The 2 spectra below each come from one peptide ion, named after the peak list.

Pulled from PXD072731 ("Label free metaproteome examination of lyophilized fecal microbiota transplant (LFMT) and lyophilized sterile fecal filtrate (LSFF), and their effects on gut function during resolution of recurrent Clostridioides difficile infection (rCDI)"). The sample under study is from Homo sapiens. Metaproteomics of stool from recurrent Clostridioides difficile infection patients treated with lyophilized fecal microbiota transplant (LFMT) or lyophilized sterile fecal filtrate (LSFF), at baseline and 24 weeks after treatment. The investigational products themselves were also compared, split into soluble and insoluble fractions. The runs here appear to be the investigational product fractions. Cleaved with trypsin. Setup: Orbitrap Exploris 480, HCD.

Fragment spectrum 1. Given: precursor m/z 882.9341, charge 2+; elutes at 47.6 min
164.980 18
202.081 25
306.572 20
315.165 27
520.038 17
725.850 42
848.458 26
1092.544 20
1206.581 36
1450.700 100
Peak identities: y7 (848.46), y9 (1092.54), y10 (1206.58), y12 (1450.70), y12²⁺ (725.85), b2 (202.08), b3 (315.17)
Peptide matches:
#1 NSLPFNEDTTNMILR [90%]
Organism: Homo sapiens

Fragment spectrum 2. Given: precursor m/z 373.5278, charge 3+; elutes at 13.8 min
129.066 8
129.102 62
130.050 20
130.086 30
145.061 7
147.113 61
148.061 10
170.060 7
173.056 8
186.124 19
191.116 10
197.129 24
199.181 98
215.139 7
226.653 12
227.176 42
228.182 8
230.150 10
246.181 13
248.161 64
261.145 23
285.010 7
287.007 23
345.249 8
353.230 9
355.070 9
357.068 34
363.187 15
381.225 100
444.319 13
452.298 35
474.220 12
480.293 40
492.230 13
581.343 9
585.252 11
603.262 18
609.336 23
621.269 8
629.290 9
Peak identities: y1 (147.11), y2 (248.16), y3 (363.19), y4 (492.23), y5 (621.27), y1-H2O (129.10), y1-NH3 (130.09), y2-H2O (230.15), y4-H2O (474.22), y5-H2O (603.26), b3-H2O (381.23), b3-H2O²⁺ (191.12), b4-H2O (480.29), b5-H2O (609.34), a2 (215.14)
Peptide matches:
#1 EIRVEEDTK [99%]
Organism: Homo sapiens